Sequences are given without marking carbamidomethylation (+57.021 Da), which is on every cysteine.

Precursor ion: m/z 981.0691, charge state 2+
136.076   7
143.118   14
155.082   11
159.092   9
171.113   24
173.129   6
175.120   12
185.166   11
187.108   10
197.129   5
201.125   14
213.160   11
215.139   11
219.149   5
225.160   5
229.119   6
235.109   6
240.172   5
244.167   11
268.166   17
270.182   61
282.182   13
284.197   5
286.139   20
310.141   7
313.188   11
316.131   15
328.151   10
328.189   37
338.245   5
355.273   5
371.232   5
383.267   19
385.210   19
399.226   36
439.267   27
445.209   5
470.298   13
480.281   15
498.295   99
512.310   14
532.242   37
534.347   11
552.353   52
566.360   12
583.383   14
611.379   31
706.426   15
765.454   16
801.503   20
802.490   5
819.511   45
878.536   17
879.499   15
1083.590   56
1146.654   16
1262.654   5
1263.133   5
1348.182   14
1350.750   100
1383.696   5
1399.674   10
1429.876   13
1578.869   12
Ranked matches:
1. GIVIDIPGIPVNKLPTEW	probable
Formula: C93H149N21O25 | Monoisotopic mass: 1960.1033 Da | Error: +10.3 ppm | Matched intensity: 67% | Taxon: Nematostella vectensis | Precursor neutral mass: 1960.124 Da | Specificity: one end was not made by the enzyme
Peaks accounted for: a2 (143.118), PG internal (155.082), imm(W) (159.092), b2 (171.113), IV-CO internal (185.166), PV internal (197.129), ID-CO internal (201.125), IV internal (213.160), ID internal (229.119), IPG internal (268.166), b3 (270.182), PTE-H2O internal (310.141), y2-H2O (316.131), PTE internal (328.151), VID internal (328.189), a4 (355.273), b4 (383.267), PVNK internal (439.267), a5 (470.298), b5-H2O (480.281), b5 (498.295), y4 (532.242), PVNKL internal (552.353), a6 (583.383), b6 (611.379), b8 (765.454), b9 (878.536), y9 (1083.590), y12 (1350.750), b14 (1429.876), y14 (1578.869)

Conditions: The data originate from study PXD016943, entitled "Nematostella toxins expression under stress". Derived from Nematostella vectensis. The sample: material: whole polyps (3 females pooled); strain: North Carolina population; treatment: control (20 °C, normal conditions). The protein sample was treated with trypsin for digestion. MS instrument: Q Exactive | fragmentation: HCD.